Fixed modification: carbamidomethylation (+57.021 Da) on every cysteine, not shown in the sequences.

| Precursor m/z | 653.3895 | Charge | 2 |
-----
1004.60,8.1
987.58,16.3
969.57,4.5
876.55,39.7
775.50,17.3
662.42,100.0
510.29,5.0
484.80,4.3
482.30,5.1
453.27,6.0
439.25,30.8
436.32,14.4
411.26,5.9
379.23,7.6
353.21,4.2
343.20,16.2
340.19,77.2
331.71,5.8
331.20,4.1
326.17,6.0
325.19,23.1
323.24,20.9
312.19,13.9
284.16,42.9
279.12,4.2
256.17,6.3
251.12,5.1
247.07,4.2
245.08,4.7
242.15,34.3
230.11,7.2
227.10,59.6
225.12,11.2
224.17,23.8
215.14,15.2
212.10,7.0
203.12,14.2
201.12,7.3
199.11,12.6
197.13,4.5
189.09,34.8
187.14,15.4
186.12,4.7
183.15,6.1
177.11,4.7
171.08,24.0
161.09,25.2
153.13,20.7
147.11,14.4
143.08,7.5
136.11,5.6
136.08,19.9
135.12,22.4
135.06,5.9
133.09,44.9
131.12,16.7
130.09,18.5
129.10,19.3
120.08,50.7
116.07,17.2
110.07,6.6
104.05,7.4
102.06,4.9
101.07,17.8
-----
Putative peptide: STLQTLPEIVAK(+6)
Posterior probability: 99%
Precursor mass error: -0.2 ppm; Matched intensity: 55%; Backbone bonds with an ion: 9 of 11; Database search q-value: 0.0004; Protein match: Mitochondrial proton/calcium exchanger protein (Letm1, Q9Z2I0); Position in protein: 434-445; Residues whose order the peaks leave open: S1-T2, P7-E8
Ions assigned: 101.07 = Imm-Q | 102.06 = Imm-E | 135.12 = y1-H2O+ | 136.11 = y1-NH3+ | 153.13 = y1+ | 161.09 = a2+ | 171.08 = b2-H2O+ | 189.09 = b2+ | 224.17 = y2+ | 284.16 = b3-H2O+ | 312.19 = TLP internal | 323.24 = y3+ | 325.19 = TLQ-H2O internal | 331.71 = y6++ | 340.19 = LPE internal | 343.20 = TLQ internal | 436.32 = y4+ | 439.25 = PEIV internal | 453.27 = LPEI internal | 510.29 = PEIVA internal | 662.42 = y6+ | 775.50 = y7+ | 876.55 = y8+ | 987.58 = y9-NH3+ | 1004.60 = y9+

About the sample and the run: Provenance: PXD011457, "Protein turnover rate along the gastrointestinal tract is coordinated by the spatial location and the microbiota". Source organism: Mus musculus. The sample: treatment: germ-free. The digesting enzyme was trypsin. For these spectra the fragmentation method was HCD.